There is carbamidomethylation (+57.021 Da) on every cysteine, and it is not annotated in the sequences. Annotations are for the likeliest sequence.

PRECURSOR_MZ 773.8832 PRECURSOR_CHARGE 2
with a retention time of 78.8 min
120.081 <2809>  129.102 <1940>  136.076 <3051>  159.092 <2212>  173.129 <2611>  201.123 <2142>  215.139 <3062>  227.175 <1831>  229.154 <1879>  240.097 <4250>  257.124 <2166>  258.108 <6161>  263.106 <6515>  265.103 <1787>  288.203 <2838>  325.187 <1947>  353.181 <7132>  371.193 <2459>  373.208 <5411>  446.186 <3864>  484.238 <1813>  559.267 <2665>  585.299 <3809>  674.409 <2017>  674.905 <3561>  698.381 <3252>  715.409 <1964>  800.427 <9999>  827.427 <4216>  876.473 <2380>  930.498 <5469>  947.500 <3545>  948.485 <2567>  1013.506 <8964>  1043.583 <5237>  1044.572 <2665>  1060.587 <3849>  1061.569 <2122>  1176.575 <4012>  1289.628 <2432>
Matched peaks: 257.12 y2 +TH, 585.30 y5 +SQL, 698.38 y6 +L, 827.43 y7 +E, 1013.51 y8 +W, 1176.58 y9 +Y, 258.11 b2 +EQ, 371.19 b3 +L, 240.10 b2-H2O, 353.18 b3-H2O, 136.08 immonium Y, 159.09 immonium W
Potential peptides:
1. EQLYWELSQLTH, 99%
Chemical formula: C71H103N17O22
Calculated monoisotopic mass: 1545.7464 Da
Explained intensity: 36%
Cleavages seen: 7 of 11
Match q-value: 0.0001
Protein match: Mucin-16 (MUC16, Q8WXI7)
Species: Homo sapiens
Neutral mass: 1545.752 Da
Specificity: one end was not made by the enzyme

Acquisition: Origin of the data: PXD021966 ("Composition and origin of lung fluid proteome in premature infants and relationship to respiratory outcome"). The sample analysed here came from Homo sapiens. Sample conditions: material: tracheal aspirate; clinical group: intubated premature infant with lung injury. The proteins had been digested by trypsin. Note that the data were acquired on Q Exactive with HCD fragmentation.